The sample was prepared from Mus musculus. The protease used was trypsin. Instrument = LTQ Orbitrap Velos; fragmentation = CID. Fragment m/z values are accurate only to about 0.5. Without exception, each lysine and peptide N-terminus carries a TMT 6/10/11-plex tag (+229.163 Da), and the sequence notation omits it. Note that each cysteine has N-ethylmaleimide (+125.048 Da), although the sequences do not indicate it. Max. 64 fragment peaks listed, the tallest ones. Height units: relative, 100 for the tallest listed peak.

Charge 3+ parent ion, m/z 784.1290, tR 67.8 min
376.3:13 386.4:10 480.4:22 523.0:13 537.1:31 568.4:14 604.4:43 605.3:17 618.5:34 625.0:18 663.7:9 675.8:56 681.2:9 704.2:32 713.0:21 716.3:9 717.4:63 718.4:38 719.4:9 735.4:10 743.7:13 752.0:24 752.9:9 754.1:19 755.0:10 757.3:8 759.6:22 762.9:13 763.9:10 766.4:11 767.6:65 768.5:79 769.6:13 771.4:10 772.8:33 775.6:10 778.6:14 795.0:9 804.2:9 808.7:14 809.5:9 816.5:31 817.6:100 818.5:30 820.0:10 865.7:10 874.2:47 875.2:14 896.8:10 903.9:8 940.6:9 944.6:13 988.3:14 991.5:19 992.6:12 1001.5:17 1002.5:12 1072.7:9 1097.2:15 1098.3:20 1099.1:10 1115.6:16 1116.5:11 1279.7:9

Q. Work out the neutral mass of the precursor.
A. Take the m/z, subtract 1.00728, multiply what remains by 3, and you get 2349.365 Da.

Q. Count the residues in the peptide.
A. Residues: 14.

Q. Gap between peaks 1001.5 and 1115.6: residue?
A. A gap of 114.1 fits asparagine (N), residue mass 114.0.

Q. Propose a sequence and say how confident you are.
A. KALMGLYNGQVLCK
Confidence: secure, 99%
Could also be: none

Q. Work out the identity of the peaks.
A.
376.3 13 y1
386.4 10 b3++
480.4 22 b5++
523.0 13 unknown
537.1 31 b6++
568.4 14 unknown
604.4 43 y2
605.3 17 y2 13C
618.5 34 b7++
625.0 18 unknown
663.7 9 unknown
675.8 56 b8++
681.2 9 unknown
704.2 32 b9++
713.0 21 unknown
716.3 9 unknown
717.4 63 y3
718.4 38 y3 13C
719.4 9 unknown
735.4 10 unknown
743.7 13 unknown
752.0 24 unknown
752.9 9 unknown
754.1 19 unknown
755.0 10 unknown
757.3 8 unknown
759.6 22 unknown
762.9 13 unknown
763.9 10 unknown
766.4 11 unknown
767.6 65 b10++
768.5 79 unknown
769.6 13 unknown
771.4 10 unknown
772.8 33 unknown
775.6 10 unknown
778.6 14 unknown
795.0 9 unknown
804.2 9 unknown
808.7 14 unknown
809.5 9 unknown
816.5 31 y4
817.6 100 b11++
818.5 30 unknown
820.0 10 unknown
865.7 10 unknown
874.2 47 b12++
875.2 14 unknown
896.8 10 unknown
903.9 8 unknown
940.6 9 unknown
944.6 13 y5
988.3 14 b13++
991.5 19 unknown
992.6 12 unknown
1001.5 17 y6
1002.5 12 y6 13C
1072.7 9 b6
1097.2 15 unknown
1098.3 20 unknown
1099.1 10 unknown
1115.6 16 y7
1116.5 11 y7 13C
1279.7 9 unknown

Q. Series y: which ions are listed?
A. y1, y2, y3, y4, y5, y6 and y7.

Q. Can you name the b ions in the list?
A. b3, b5, b6, b7, b8, b9, b10, b11, b12 and b13.